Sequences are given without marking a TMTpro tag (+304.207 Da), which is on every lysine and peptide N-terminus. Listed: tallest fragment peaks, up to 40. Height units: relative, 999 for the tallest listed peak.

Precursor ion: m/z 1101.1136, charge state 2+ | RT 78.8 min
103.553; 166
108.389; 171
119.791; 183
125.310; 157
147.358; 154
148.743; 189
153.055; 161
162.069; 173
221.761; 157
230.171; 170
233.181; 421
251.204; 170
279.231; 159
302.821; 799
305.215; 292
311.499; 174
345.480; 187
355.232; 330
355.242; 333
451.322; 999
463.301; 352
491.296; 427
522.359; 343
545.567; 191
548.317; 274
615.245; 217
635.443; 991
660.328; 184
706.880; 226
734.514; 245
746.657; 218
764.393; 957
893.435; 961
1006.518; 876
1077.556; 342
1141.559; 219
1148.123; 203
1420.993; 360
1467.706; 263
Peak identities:
intact tag: 305.215
y1+: 451.322
a1+: 463.301
b1+: 491.296
y2+: 522.359
b2+: 548.317
y3+: 635.443
y4+: 734.514
b4+: 764.393
b5+: 893.435
b6+: 1006.518
b7+: 1077.556
b10+: 1467.706
Top candidate: WGTDELAFNEVLAK
Reliability: 99%
Formula: C89[13C]14H159N19[15N]4O29
Calculated mass: 2200.2025 Da
Mass error: +4.6 ppm
Matched intensity: 55%
Bonds covered: 10 of 13
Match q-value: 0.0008
From protein: Annexin A13 (Anxa13, Q99JG3)
Residues: 187-200
Taxon: Mus musculus
Measured neutral mass: 2200.213 Da
Residues the ladder does not order: T3-D4, F8-E10

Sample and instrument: The sample was sourced from Mus musculus. Sample details: run type: fraction series; material: white adipose tissue; fraction: basic pH reverse phase fraction 40. The sample was digested using trypsin. Acquired on Q Exactive HF with HCD.